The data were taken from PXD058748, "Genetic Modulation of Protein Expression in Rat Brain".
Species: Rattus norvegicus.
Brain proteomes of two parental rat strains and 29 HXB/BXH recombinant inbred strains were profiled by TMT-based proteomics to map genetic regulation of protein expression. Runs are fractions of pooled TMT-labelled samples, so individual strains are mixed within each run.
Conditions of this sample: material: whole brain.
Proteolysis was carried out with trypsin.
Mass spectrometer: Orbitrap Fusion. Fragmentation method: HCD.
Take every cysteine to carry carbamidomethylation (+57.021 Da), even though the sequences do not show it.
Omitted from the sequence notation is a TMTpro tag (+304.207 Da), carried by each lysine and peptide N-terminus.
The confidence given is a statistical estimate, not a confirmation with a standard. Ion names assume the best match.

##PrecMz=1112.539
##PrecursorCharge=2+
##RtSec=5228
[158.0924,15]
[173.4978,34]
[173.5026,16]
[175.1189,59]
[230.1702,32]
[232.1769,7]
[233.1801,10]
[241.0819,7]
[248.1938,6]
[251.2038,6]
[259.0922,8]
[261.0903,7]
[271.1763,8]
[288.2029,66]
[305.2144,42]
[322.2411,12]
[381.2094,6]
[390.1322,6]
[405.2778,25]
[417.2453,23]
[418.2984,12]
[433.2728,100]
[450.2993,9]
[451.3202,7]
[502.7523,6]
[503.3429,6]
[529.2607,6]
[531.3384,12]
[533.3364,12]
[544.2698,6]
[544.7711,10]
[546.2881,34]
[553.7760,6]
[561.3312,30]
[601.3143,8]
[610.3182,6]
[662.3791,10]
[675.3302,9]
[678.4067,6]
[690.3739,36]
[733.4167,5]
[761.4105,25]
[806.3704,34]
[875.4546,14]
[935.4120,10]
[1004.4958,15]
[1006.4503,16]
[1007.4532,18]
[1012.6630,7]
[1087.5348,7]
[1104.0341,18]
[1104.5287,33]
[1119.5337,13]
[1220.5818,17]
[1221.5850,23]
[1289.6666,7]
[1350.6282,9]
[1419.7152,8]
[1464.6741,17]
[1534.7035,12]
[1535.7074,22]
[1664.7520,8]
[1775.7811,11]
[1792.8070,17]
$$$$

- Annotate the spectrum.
    158.0924 y1-NH3
  175.1189 y1
  241.0819 int. EE-H2O
  259.0922 int. EE
  261.0903 int. EM
  271.1763 y2-NH3
  288.2029 y2
  305.2144 whole tag
  390.1322 int. EME
  405.2778 a1
  417.2453 y3
  433.2728 b1
  529.2607 y4-NH3
  533.3364 a2
  546.2881 y4
  561.3312 b2
  662.3791 a3
  675.3302 y5
  690.3739 b3
  733.4167 a4
  761.4105 b4
  806.3704 y6
  875.4546 b5
  935.4120 y7
  1004.4958 b6
  1006.4503 y8
  1007.4532 y8 isotope
  1087.5348 b7-H2O
  1104.0341 p-NH3(2+)
  1104.5287 p-NH3(2+) isotope
  1119.5337 y9
  1220.5818 y10
  1221.5850 y10 isotope
  1289.6666 b9
  1534.7035 y13

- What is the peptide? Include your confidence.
  #1 QQEANETLAEMEEELR - 99%

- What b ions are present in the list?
  b1, b2, b3, b4, b5, b6 and b9.